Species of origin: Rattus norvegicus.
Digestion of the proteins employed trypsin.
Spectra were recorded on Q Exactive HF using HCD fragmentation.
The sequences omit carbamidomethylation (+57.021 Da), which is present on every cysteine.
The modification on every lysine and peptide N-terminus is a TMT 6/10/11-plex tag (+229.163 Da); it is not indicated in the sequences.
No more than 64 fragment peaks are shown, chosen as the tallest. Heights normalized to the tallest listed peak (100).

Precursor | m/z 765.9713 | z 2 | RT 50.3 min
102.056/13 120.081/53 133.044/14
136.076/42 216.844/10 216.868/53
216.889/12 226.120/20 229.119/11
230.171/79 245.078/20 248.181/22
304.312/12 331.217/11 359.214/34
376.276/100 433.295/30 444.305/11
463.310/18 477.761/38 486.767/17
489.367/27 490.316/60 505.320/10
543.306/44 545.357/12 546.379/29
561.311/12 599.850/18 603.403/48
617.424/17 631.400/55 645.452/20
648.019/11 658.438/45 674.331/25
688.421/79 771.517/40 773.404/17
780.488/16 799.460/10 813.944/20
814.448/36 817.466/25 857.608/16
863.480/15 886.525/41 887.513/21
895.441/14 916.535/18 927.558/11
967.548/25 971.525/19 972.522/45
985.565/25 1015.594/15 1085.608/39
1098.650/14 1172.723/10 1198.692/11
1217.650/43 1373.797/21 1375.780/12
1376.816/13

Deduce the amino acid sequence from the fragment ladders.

The precursor, m/z 765.9713 with charge state 2+, has neutral mass 1529.928 Da.

y ions read from the C-terminal end; the starting point is water plus a proton (19.018):
y1 376.276: +357.258 = K(+229.16)
y2 433.295: +57.019 = G
y3 546.379: +113.084 = L/I
y4 645.452: +99.073 = V
y6 857.608: +212.156 = a gap, perhaps L/I + V
y8 1172.723: +315.115 = a gap, perhaps E + W
Spacing between the final y ion and MH+: 358.21 = E with the terminal +229.16

b series (read from the N-terminus; start 1.007, a proton):
b1 359.214: +358.207 = E with the terminal +229.16
b3 674.331: +315.117 = a gap, perhaps E + W
b4 773.404: +99.073 = V
b6 985.565: +212.161 = a gap, perhaps L/I + V
b7 1098.650: +113.085 = L/I
The whole peptide (MH+ - H2O) lies 414.27 above the last b ion, matching a gap, perhaps G + K(+229.16)

From b 773.404, y 645.452 and the neutral mass: 113.09 = L/I

Putting the steps together: E(315.117 Da)VLVLGK. This is not a full sequence. Any L could be I.

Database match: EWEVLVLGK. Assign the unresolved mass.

- WE: calculated 315.122, observed 315.117
Peptide mass: 1529.922 Da (calculated).

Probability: 0.99
Peak annotations: 102.056 [imm E] | 230.171 [tag ion] | 331.217 [a1] | 359.214 [b1] | 376.276 [y1] | 433.295 [y2] | 546.379 [y3] | 645.452 [y4] | 674.331 [b3] | 773.404 [b4] | 857.608 [y6] | 967.548 [b6-18] | 985.565 [b6] | 1098.650 [b7] | 1172.723 [y8]
Probable co-eluting peptide: TITLLDESDISNYLNK/3 at m/z 766.43, with 444.305 [b2] | 490.316 [y2] | 603.403 [y3] | 658.438 [b4] | 771.517 [b5] | 1015.594 [b7] | 1217.650 [b9]